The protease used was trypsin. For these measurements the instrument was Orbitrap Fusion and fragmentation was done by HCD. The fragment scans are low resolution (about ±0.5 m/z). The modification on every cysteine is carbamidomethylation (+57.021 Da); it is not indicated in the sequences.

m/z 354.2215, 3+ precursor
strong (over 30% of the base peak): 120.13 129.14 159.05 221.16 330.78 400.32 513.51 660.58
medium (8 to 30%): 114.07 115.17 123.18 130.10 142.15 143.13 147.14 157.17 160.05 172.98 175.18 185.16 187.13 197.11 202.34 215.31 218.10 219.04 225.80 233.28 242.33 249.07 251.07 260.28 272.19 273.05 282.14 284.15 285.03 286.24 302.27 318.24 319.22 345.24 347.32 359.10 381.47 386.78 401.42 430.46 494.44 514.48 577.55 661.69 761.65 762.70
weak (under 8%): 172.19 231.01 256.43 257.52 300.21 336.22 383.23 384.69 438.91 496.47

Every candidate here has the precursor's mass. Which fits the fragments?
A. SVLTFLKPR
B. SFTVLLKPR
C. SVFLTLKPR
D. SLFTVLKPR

Choose A, SVLTFLKPR. Count of matched b and y ions: 12 for A, 7 for B, 7 for C and 7 for D.

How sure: 99%
What each peak is: 175.18 is y1; 272.19 is y2; 400.32 is y3; 513.51 is y4; 257.52 is y4 2+; 660.58 is y5; 330.78 is y5 2+; 221.16 is y5 3+; 381.47 is y6 2+; 187.13 is b2; 300.21 is b3; 157.17 is y1-H2O; 496.47 is y4-NH3; 159.05 is a2; 120.13 is F immonium; 401.42 is y3 iso1; 514.48 is y4 iso1; 661.69 is y5 iso1